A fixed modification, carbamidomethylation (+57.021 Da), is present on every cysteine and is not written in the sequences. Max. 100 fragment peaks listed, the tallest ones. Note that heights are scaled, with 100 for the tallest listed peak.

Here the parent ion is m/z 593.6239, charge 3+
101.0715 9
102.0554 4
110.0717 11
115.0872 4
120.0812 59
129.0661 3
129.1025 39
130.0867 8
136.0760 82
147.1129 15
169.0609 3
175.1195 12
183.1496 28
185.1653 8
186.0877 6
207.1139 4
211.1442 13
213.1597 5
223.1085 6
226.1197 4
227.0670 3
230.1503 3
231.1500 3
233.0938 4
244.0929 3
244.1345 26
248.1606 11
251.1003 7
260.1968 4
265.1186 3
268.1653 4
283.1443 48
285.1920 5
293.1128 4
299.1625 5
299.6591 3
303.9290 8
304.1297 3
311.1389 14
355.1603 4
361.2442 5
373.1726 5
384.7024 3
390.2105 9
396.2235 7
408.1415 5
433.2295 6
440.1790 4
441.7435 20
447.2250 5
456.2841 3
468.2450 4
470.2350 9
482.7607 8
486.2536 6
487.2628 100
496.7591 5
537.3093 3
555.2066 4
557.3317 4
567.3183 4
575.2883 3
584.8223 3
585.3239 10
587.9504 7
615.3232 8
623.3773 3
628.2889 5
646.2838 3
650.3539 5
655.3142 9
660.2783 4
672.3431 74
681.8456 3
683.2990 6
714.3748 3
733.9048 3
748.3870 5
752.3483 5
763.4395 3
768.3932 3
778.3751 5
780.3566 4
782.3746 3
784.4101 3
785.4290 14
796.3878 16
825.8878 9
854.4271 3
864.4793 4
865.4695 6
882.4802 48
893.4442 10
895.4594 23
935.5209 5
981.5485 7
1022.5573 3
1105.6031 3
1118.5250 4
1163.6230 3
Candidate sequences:
- KFTFHGDCYYVLTK: high
Modifications: only the fixed ones
Mass error: +0.1 ppm
Share of listed intensity explained: 26%
Bond coverage: 9 of 13
Observed mass: 1777.850 Da
Fragment matches:
147.1129 → y1
248.1606 → y2
361.2442 → y3
623.3773 → y5
1118.5250 → y9
628.2889 → y10^2
752.3483 → y12^2
825.8878 → y13^2
660.2783 → b10^2
129.1025 → y1-H2O
130.0867 → y1-NH3
230.1503 → y2-H2O
587.9504 → precursor-NH3^3
110.0717 → imm H
120.0812 → imm F
136.0760 → imm Y
Probably co-isolated: FYEDKIVPIGQPSQR [z=3] - y1 175.1195, b2 311.1389, y3 390.2105, b3 440.1790, y4 487.2628, b4 555.2066, y5 615.3232, y6 672.3431, b5 683.2990, y7 785.4290, b6 796.3878, y8 882.4802, b7 895.4594, y9 981.5485

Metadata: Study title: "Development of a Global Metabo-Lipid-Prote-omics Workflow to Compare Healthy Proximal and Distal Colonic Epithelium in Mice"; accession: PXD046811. The sample under study is from Mus musculus. Experimental condition: genotype: wild type; health: healthy. Cleavage enzyme: trypsin. How were the spectra acquired? On Q Exactive HF-X, using HCD.